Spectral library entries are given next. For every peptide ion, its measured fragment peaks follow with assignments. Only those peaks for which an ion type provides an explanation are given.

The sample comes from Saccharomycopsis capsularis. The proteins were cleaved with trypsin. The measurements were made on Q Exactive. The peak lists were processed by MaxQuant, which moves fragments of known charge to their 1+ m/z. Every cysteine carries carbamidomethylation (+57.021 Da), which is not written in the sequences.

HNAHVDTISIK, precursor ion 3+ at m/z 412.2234
110.07 100 imm H
129.10 52 y1-H2O
130.09 56 y1-NH3
147.11 54 y1
217.08 3 internal DT
230.61 11 b4++
235.08 3 b2-NH3
252.11 19 b2
305.13 18 b3-H2O
323.15 16 b3
347.23 7 y3
422.22 8 internal NAHV
432.21 14 a4
460.20 22 b4
488.23 4 b9++
559.27 3 b5
674.30 36 b6
676.38 7 y6
757.34 15 b7-H2O
775.34 19 b7
Confidence in the match: almost certain

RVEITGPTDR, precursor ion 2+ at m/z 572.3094
112.09 3 imm R-NH3
157.11 2 y1-H2O
158.09 2 y1-NH3
175.12 18 y1
273.12 1 y2-NH3
385.22 2 b3
545.27 1 y5
646.31 2 y6
656.37 4 b6
759.40 2 y7
888.43 2 y8
952.47 2 b9-NH3
969.49 8 b9
987.50 3 y9
1143.61 100 parent
Confidence in the match: almost certain